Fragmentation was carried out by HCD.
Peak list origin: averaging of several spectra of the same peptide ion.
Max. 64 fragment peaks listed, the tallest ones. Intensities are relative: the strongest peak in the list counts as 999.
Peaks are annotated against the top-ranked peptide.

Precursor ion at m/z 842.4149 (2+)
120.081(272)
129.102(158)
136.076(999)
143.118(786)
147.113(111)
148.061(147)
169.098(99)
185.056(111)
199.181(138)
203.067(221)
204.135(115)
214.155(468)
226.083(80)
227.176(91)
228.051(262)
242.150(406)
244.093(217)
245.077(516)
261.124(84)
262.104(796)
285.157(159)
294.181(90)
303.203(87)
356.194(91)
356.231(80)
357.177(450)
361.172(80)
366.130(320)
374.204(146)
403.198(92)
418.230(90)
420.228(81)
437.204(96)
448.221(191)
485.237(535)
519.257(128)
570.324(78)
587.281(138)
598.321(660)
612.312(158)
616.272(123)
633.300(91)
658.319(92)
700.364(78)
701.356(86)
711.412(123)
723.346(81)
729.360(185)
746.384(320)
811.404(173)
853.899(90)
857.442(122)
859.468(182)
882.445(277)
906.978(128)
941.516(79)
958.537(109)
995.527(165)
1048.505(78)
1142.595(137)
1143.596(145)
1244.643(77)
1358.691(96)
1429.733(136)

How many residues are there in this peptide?
16 residues long.

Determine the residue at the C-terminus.
The residue is glutamate (E).

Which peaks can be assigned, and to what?
136.076: Imm-Y | 148.061: y1 | 244.093: y2-H2O | 245.077: y2-NH3 | 262.104: y2 | 361.172: y3 | 366.130: internal SDY | 420.228: a5 | 448.221: b5 | 519.257: b6 | 616.272: b7-NH3 | 633.300: b7 | 729.360: b8-NH3 | 746.384: b8 | 859.468: b9 | 941.516: b10-NH3 | 958.537: b10 | 1142.595: b12-H2O | 1143.596: b12-H2O 13C

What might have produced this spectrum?
AAYAAANLLVSDYVNE, almost certain, 99%

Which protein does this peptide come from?
UPF0253 protein YaeP (yaeP, P0A8K5), residues 51 to 66.

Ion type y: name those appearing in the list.
y1, y2 and y3.

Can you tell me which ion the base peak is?
m/z 136.076 is labelled Imm-Y, which refers to the immonium ion of tyrosine.

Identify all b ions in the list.
b5, b6, b7, b8, b9 and b10.